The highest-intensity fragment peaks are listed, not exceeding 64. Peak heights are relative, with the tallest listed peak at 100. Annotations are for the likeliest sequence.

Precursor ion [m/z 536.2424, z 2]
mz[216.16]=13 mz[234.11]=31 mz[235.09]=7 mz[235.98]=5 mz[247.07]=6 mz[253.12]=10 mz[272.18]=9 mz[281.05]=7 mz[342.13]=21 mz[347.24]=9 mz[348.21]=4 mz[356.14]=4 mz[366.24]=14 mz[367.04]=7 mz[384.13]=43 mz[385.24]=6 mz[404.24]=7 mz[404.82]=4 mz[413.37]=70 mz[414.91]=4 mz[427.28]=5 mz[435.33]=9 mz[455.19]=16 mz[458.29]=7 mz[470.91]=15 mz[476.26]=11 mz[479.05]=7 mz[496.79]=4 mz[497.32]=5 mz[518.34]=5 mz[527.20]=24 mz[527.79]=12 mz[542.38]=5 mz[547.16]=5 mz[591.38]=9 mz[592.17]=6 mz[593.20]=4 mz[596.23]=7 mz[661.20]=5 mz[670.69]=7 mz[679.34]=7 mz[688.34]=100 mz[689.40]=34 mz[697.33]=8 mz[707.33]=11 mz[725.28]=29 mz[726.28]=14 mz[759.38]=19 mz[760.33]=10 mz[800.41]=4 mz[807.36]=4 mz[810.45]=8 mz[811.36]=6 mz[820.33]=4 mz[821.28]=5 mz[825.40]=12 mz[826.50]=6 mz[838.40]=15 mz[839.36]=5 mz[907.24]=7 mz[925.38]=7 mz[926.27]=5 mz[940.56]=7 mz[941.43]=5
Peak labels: 234.11 y(2); 347.24 y(3); 476.26 y(4); 591.38 y(5); 688.34 y(6); 825.40 y(7); 413.37 y(7)++; 940.56 y(8); 470.91 y(8)++; 247.07 b(2); 384.13 b(3); 596.23 b(5); 725.28 b(6); 838.40 b(7); 925.38 b(8); 216.16 y(2)-H2O; 458.29 y(4)-H2O; 807.36 y(7)-H2O; 366.24 b(3)-H2O; 707.33 b(6)-H2O; 820.33 b(7)-H2O; 356.14 a(3); 527.20 p-H2O++; 385.24 b(3) M+1; 689.40 y(6) M+1; 726.28 b(6) M+1; 826.50 y(7) M+1; 839.36 b(7) M+1; 926.27 b(8) M+1; 941.43 y(8) M+1
Putative peptide: MDHPDEISK, probability 0.99
Monoisotopic mass: 1070.4703 Da; Mass error: -0.0 ppm; Matched intensity: 67%; Cleavages seen: 8 of 8; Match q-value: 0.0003; Neutral mass: 1070.470 Da; Specificity: one end was not made by the enzyme

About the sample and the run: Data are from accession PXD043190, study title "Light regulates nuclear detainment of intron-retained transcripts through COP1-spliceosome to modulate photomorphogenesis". organism=Arabidopsis thaliana. Sample conditions: genotype: DCS5 overexpression (YFP tag); treatment: immunoprecipitation bait DCS5 (YFP tag). Proteins were digested with trypsin. Fragmentation by HCD; spectra measured on Orbitrap Fusion. Expect fragment mass errors of up to 0.5 m/z.